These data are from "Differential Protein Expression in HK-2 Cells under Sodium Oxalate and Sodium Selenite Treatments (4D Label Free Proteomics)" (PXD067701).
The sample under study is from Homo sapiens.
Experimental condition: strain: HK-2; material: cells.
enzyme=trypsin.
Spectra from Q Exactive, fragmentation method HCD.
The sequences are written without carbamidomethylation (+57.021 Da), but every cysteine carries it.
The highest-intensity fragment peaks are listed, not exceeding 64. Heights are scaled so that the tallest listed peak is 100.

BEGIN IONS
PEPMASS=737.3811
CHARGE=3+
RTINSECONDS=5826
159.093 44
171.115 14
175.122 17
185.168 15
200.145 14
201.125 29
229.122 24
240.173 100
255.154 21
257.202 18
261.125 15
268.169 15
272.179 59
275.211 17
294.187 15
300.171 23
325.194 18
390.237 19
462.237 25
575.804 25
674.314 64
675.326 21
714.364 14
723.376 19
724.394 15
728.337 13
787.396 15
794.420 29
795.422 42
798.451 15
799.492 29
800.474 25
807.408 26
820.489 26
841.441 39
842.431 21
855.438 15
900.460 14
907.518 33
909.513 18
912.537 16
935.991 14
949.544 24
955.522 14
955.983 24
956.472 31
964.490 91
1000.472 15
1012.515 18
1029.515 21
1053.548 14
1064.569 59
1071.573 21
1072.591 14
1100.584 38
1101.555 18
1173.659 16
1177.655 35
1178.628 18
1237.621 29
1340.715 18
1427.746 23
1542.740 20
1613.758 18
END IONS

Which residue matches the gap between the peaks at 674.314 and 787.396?
A gap of 113.082 fits leucine or isoleucine (L/I), residue mass 113.084.

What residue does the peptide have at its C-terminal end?
Residue: arginine (R).

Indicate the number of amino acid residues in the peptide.
Residue count: 19.

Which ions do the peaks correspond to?
| m/z | ion |
|---|---|
| 175.122 | y1 +R |
| 462.237 | y4 +SAE |
| 674.314 | y6 +PD |
| 787.396 | y7 +I |
| 1029.515 | y9 +EL |
| 1100.584 | y10 +A |
| 1237.621 | y11 +H |
| 841.441 | y15++ |
| 955.983 | y17++ +ND |
| 1012.515 | y18++ +L |
| 300.171 | b2 +WL |
| 956.472 | b8-NH3 |
| 272.179 | a2 |
| 159.093 | W immonium |

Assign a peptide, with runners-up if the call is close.
WLNDPSFIHAELIPDSAER [almost certain]

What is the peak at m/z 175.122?
Ion y1 is the peak at m/z 175.122: the last residue (R), charge 1+.

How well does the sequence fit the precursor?
Theoretical m/z = 737.3674, thus error = +18.6 ppm.

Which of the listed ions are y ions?
y1, y4, y6, y7, y9, y10, y11, y15, y17 and y18.